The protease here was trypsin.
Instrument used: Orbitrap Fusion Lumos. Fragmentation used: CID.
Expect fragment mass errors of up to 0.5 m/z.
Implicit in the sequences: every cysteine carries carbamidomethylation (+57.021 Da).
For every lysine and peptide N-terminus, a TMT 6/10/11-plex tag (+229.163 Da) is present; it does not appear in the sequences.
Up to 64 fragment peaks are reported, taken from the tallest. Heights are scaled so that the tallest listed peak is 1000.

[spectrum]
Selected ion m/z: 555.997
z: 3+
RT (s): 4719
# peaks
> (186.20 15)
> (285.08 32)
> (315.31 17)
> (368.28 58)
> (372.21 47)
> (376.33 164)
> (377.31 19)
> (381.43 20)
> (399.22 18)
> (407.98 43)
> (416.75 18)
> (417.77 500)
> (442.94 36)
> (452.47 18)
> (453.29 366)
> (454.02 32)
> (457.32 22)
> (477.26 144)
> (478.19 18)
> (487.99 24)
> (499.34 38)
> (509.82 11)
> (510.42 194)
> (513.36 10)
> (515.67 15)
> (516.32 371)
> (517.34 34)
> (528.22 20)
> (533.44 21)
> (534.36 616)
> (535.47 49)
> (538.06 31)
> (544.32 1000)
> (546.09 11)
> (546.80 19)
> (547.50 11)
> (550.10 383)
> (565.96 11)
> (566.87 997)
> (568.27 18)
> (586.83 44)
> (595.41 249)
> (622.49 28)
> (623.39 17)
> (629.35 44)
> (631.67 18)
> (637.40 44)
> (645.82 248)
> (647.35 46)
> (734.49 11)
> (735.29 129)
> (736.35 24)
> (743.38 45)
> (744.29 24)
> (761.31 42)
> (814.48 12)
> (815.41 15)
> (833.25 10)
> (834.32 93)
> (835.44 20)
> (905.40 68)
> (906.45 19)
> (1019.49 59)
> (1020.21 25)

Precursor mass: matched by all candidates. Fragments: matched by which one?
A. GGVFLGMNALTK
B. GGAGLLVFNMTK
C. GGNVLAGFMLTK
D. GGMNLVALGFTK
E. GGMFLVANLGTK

E

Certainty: 0.99
Interpreted peaks: 376.33 y1, 377.31 y1 M+1, 417.77 b6++, 453.29 b7++, 477.26 y2, 478.19 y2 M+1, 510.42 b8++, 516.32 y3-H2O, 534.36 y3, 535.47 y3 M+1, 550.10 precursor-H2O+++, 566.87 b9++, 595.41 b10++, 629.35 y4-H2O, 645.82 b11++, 647.35 y4, 735.29 b5, 736.35 b5 M+1, 743.38 y5-H2O, 744.29 y5-H2O M+1, 761.31 y5, 834.32 b6, 835.44 b6 M+1, 905.40 b7, 906.45 b7 M+1, 1019.49 b8